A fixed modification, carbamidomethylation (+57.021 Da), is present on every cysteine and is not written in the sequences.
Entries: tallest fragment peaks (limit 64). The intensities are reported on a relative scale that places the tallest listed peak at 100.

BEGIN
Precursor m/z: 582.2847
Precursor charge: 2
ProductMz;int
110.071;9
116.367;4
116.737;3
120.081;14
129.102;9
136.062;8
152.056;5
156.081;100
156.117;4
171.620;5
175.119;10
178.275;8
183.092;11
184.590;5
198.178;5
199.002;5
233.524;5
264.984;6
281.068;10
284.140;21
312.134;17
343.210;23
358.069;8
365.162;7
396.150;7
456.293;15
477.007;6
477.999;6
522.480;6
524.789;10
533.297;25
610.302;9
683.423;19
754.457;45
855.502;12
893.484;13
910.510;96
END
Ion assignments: no assignments
Best hit: no reliable match
Precursor neutral mass: 1162.555 Da

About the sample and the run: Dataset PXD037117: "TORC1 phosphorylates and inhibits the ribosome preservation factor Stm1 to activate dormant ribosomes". Organisms in this study: Saccharomyces cerevisiae and Homo sapiens. The mass spectrometer was Orbitrap Fusion Lumos.